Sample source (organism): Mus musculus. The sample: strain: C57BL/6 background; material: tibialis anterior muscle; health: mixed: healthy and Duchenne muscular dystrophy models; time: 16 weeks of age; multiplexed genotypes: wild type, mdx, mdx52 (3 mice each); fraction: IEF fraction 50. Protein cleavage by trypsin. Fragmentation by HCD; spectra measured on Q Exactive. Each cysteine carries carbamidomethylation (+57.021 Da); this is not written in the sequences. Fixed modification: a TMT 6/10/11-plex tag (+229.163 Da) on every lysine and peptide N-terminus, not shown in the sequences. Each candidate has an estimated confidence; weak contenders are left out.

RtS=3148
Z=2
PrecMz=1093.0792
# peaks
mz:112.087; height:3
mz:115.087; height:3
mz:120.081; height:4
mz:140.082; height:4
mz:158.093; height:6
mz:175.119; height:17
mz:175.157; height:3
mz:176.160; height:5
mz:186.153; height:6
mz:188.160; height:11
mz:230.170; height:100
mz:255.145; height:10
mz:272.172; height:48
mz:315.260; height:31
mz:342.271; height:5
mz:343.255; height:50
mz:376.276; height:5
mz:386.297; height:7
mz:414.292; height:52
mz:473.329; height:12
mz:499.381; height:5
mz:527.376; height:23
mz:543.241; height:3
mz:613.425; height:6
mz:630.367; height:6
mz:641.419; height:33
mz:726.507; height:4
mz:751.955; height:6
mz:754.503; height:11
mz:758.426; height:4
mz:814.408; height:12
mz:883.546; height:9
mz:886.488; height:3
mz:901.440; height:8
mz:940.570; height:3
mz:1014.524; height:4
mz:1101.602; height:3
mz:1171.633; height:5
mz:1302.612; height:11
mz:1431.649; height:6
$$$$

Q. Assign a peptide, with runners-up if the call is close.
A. IALNLEGCALSPTSQEPR [99%]

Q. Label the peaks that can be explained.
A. 175.119 is y1+, 272.172 is y2+, 814.408 is y7+, 901.440 is y8+, 1014.524 is y9+, 1302.612 is y12+, 1431.649 is y13+, 343.255 is b1+, 414.292 is b2+, 527.376 is b3+, 641.419 is b4+, 754.503 is b5+, 883.546 is b6+, 940.570 is b7+, 1171.633 is b9+, 158.093 is y1-NH3+, 255.145 is y2-NH3+, 315.260 is a1+, 386.297 is a2+, 499.381 is a3+, 613.425 is a4+, 726.507 is a5+, 543.241 is PTSQE internal, 112.087 is R-NH3 immonium, 230.170 is whole tag